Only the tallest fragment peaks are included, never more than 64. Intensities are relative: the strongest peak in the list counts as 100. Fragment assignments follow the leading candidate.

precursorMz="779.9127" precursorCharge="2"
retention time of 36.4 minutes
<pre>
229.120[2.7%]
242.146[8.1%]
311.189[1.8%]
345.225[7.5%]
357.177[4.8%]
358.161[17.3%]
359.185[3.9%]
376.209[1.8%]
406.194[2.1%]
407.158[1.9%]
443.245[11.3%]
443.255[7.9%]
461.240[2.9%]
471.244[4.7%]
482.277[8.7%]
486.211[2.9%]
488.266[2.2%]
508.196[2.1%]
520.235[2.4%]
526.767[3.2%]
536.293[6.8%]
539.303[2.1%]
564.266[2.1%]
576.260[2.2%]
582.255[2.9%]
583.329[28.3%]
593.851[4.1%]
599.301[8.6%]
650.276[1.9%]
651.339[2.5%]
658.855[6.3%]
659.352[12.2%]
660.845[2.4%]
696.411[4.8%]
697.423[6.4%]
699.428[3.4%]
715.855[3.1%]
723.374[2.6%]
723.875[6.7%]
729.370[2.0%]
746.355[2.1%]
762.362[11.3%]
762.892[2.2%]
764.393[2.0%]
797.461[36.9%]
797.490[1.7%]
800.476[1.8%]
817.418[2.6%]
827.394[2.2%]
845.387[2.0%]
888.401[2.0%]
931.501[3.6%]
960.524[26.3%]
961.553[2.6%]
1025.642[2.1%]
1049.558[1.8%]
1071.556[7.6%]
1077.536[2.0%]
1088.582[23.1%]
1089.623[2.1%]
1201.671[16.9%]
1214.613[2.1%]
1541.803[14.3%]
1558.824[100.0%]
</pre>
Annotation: 345.225 -> y3; 482.277 -> y4; 583.329 -> y5; 696.411 -> y6; 797.461 -> y7; 960.524 -> y8; 1088.582 -> y9; 1201.671 -> y10; 658.855 -> y11(2+); 723.374 -> y12(2+); 358.161 -> b3; 471.244 -> b4; 599.301 -> b5; 762.362 -> b6; 1077.536 -> b9; 1214.613 -> b10; 1071.556 -> y9-NH3; 536.293 -> y9-NH3(2+); 1558.824 -> prec; 357.177 -> internal DIQ; 520.235 -> internal DIQY
Peptide matches:
  LEDIQYTITHGIR - 99%
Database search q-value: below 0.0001
Protein: Cbb3-type cytochrome c oxidase subunit (ccoP, A0A0H3C806)
Species: Caulobacter vibrioides

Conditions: The sample originates from Caulobacter vibrioides NA1000. Conditions of this sample: strain: NA1000; medium: PYE. The protein sample was treated with trypsin for digestion. Acquisition was done on timsTOF Pro.